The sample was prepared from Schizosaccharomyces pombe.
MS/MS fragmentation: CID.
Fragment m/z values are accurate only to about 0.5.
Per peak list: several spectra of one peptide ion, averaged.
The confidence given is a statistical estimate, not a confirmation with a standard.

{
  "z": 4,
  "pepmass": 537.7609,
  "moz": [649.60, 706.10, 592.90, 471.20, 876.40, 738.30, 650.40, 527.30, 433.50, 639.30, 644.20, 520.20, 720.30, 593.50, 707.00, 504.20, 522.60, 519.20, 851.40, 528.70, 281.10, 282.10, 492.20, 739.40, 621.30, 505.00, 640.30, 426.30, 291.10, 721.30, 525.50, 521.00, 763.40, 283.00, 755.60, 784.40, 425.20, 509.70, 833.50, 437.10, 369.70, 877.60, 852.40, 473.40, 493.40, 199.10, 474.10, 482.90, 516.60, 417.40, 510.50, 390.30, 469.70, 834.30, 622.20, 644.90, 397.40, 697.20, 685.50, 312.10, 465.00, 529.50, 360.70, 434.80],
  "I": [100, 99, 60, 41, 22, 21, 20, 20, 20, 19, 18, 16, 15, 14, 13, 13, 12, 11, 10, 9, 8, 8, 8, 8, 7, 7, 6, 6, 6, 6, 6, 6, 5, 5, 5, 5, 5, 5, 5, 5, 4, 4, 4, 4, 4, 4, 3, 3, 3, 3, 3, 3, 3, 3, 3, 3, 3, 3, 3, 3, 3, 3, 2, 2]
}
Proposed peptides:
#1 FATGDFVIIMDADFSHHPK [90%]
Modified residues: none; Elemental formula: C99H142N24O28S; Calculated monoisotopic mass: 2147.0146 Da; Matched intensity: 64%; Species: Schizosaccharomyces pombe; Stretches of unproven order: F1-A2, T3-D5, D11-K19
Fragment ions: 527.30 = y9++; 592.90 = y10++; 649.60 = y11++; 433.50 = y11+++; 706.10 = y12++; 471.20 = y12+++; 755.60 = y13++; 504.20 = y13+++; 644.20 = y17+++; 492.20 = b5; 639.30 = b6; 738.30 = b7; 851.40 = b8; 621.30 = b6-H2O; 720.30 = b7-H2O; 622.20 = b6-H2O isotope; 640.30 = b6 isotope; 721.30 = b7-H2O isotope; 739.40 = b7 isotope; 852.40 = b8 isotope